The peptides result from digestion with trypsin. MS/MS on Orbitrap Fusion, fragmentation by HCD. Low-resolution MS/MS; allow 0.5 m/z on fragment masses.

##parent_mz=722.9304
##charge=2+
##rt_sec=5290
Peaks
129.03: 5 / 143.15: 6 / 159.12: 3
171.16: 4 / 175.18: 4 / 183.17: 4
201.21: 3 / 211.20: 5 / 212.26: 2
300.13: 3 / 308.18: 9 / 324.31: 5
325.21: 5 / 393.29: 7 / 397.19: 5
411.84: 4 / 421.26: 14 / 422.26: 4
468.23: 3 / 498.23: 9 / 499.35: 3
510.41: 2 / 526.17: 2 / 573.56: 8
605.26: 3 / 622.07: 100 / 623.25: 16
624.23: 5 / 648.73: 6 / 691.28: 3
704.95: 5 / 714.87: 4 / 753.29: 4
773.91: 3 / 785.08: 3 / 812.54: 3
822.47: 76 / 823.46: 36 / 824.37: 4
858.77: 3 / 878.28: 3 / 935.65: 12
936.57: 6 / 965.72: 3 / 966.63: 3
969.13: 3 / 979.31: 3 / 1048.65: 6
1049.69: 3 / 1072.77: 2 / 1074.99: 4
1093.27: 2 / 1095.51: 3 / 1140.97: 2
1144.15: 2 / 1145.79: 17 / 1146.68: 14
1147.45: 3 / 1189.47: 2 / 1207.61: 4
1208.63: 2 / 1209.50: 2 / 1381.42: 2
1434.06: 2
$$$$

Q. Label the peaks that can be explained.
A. 498.23: y4 | 822.47: y7 +PQV | 411.84: y7^2 | 935.65: y8 +L | 1048.65: y9 +L | 1145.79: y10 +P | 573.56: y10^2 | 622.07: y11^2 +P | 300.13: b3 +SDP | 397.19: b4 +P | 510.41: b5 +L | 605.26: b6-H2O | 499.35: y4 M+1 | 823.46: y7 M+1 | 936.57: y8 M+1 | 1049.69: y9 M+1 | 1146.68: y10 M+1

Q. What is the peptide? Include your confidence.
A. SDPPLLPQVPILR (almost certain)

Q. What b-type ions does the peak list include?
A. b3, b4 and b5.

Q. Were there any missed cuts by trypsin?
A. Count: 0.

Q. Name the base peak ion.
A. That's y11^2 at m/z 622.07, in other words the last 11 residues (PPLLPQVPILR), charge 2+.

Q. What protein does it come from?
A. Gem-associated protein 7 (gemin7.S, A0A1L8F3K0), residues 18 to 30; it is shared, with other genes numbering 1.